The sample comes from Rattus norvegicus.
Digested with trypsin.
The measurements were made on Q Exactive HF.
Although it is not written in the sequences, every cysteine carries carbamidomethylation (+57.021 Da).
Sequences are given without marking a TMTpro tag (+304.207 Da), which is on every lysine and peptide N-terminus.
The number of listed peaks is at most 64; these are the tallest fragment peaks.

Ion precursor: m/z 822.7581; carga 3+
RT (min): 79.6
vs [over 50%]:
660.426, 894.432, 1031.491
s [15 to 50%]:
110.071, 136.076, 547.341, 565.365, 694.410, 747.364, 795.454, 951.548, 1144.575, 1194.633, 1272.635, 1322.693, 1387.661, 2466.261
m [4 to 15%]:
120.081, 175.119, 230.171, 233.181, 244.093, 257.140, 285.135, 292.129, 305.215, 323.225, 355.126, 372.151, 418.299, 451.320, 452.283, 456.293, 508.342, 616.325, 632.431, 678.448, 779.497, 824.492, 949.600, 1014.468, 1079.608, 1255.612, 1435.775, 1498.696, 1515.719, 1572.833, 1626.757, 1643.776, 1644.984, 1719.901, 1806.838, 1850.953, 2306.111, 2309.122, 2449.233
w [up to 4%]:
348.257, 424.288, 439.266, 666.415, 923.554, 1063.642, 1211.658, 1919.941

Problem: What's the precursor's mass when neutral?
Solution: Evaluating 3 × (m/z − 1.00728) gives 2465.252 Da.

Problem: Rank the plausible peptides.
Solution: LEIYQQDQIHFMCPLAR
Estimated confidence: 99%

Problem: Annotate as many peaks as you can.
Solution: 110.071 Imm-H, 120.081 Imm-F, 136.076 Imm-Y, 175.119 y1, 244.093 QD internal, 257.140 HF-CO internal, 285.135 HF internal, 292.129 YQ internal, 305.215 intact tag, 372.151 QQD internal, 418.299 b1, 439.266 y4-NH3, 456.293 y4, 547.341 b2, 616.325 y5, 632.431 a3, 660.426 b3, 747.364 y6, 894.432 y7, 923.554 a5, 951.548 b5, 1014.468 y8-NH3, 1031.491 y8, 1079.608 b6, 1144.575 y9, 1194.633 b7, 1255.612 y10-NH3, 1272.635 y10, 1322.693 b8, 1387.661 y11, 1435.775 b9, 1498.696 y12-NH3, 1515.719 y12, 1572.833 b10, 1626.757 y13-NH3, 1643.776 y13, 1719.901 b11, 1806.838 y14, 1850.953 b12, 1919.941 y15, 2466.261 prec

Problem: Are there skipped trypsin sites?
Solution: None were missed.

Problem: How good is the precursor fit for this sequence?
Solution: The calculated m/z equals 822.7579; accordingly, the error equals +0.2 ppm.